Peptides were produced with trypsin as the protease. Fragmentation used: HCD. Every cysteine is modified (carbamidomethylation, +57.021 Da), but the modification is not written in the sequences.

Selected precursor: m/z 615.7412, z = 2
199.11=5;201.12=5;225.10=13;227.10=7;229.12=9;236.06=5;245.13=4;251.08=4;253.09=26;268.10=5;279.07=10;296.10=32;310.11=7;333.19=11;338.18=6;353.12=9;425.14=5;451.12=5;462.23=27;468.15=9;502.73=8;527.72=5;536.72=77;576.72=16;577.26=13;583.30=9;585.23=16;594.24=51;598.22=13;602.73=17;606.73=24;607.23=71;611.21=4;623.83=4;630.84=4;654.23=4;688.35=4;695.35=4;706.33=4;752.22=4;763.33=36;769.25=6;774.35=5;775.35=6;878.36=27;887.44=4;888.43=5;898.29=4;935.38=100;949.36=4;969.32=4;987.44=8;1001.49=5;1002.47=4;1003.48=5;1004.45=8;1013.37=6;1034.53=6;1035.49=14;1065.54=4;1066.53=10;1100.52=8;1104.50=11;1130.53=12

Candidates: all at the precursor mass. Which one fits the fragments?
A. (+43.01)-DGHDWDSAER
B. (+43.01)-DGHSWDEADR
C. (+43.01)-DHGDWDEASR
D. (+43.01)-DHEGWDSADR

Choice C, (+43.01)-DHGDWDEASR. Looking at matched b and y ions, we get 9 for A, 3 for B, 14 for C and 4 for D.

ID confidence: very strong
Peak identities: y_2-NH3 at 245.13, a_2 at 268.10, b_2 at 296.10, HGD internal at 310.11, y_3 at 333.19, b_3 at 353.12, y_4 at 462.23, b_4 at 468.15, y_9-H2O(2+) at 527.72, y_9(2+) at 536.72, y_5 at 577.26, p-H2O(2+) at 606.73, p-NH3(2+) at 607.23, b_5 at 654.23, y_6 at 763.33, b_6 at 769.25, y_7 at 878.36, b_7 at 898.29, y_8 at 935.38, b_8 at 969.32